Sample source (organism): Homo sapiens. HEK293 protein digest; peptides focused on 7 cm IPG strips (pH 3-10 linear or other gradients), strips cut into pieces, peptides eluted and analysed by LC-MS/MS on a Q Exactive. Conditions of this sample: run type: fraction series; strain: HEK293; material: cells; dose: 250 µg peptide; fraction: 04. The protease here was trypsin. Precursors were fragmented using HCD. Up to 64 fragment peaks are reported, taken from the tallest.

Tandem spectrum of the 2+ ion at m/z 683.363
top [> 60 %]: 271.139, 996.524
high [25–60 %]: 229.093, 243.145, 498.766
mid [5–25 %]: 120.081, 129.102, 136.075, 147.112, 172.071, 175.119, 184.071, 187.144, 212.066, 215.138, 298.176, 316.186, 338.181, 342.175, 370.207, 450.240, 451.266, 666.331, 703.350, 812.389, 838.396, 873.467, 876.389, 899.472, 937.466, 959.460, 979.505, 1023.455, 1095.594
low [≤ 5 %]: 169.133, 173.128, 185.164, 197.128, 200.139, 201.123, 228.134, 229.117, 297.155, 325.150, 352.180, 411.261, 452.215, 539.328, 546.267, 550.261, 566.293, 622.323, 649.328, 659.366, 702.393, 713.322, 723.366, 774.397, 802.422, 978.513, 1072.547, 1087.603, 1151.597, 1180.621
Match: (carb)-GAVVPPVHDIYR, high
Chemical formula: C62H96N18O17 | Calculated mass: 1364.7201 Da | Matched intensity: 58% | Backbone bonds with an ion: 10 of 11
Labelled peaks: [(136.075, "imm(Y)"), (169.133, "internal VP-CO"), (172.071, "b2"), (175.119, "y1"), (197.128, "internal VP"), (201.123, "internal DI-CO"), (229.117, "internal DI"), (243.145, "a3"), (271.139, "b3"), (338.181, "y2"), (370.207, "b4"), (450.240, "y7++"), (451.266, "y3"), (498.766, "y8++"), (546.267, "internal PPVHD"), (566.293, "y4"), (703.350, "y5"), (802.422, "y6"), (899.472, "y7"), (978.513, "y8-H2O"), (979.505, "y8-NH3"), (996.524, "y8"), (1095.594, "y9")]